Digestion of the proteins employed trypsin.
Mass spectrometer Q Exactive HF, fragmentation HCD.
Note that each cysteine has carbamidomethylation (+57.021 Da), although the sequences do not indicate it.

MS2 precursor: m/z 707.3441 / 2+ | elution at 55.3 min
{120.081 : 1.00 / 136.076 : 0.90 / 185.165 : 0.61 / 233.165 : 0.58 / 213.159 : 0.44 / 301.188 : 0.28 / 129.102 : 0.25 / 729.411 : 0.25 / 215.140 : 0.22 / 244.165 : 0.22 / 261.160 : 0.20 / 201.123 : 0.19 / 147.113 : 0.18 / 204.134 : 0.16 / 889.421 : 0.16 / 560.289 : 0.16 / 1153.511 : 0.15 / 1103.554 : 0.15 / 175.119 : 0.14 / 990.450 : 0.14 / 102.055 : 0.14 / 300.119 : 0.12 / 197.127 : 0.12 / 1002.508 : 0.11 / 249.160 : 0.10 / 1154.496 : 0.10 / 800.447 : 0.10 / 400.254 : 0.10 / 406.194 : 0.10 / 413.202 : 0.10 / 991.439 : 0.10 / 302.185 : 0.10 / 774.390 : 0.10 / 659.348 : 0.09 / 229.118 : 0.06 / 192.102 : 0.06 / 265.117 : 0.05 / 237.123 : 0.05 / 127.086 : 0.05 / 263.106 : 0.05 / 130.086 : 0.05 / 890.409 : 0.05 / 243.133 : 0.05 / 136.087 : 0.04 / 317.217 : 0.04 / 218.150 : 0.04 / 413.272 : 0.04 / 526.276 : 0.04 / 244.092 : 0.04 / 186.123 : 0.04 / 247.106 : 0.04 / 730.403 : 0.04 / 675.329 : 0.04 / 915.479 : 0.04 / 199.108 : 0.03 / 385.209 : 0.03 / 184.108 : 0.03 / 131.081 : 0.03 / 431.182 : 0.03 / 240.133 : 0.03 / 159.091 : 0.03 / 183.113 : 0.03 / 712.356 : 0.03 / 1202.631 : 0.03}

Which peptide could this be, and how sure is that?
FLYTDDVCVGPK (0.90)

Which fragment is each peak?
120.081 Imm-F, 129.102 y1-H2O, 130.086 y1-NH3, 136.076 Imm-Y, 147.113 y1, 233.165 a2, 237.123 YT-CO internal, 244.165 y2, 247.106 YT-H2O internal, 261.160 b2, 265.117 YT internal, 301.188 y3, 400.254 y4, 560.289 y5, 659.348 y6, 774.390 y7, 889.421 y8, 990.450 y9, 1153.511 y10

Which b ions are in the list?
b2.

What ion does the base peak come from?
m/z 120.081: Imm-F, the immonium ion of phenylalanine.

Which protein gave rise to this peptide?
Strictosidine synthase conserved region domain-containing protein (PHATRDRAFT_44479, B7FU94), residues 223 to 234.